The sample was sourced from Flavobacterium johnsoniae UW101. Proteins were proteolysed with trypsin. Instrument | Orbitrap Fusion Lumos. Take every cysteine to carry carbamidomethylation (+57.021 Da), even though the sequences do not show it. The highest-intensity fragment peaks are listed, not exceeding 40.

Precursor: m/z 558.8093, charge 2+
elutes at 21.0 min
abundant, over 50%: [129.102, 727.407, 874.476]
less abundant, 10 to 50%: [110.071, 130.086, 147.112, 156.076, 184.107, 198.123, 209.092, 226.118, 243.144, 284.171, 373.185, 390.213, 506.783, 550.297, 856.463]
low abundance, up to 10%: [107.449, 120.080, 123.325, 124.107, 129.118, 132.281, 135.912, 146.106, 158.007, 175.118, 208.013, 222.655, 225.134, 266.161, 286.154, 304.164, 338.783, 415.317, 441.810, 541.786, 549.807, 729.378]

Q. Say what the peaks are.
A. 147.112 y1, 284.171 y2, 727.407 y6, 874.476 y7, 243.144 b2, 390.213 b3, 129.102 y1-H2O, 130.086 y1-NH3, 266.161 y2-H2O, 856.463 y7-H2O, 225.134 b2-H2O, 226.118 b2-NH3, 373.185 b3-NH3, 549.807 precursor-H2O²⁺, 550.297 precursor-NH3²⁺, 110.071 H immonium, 120.080 F immonium

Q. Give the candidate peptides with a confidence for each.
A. NKFTQTLHK, probability 0.98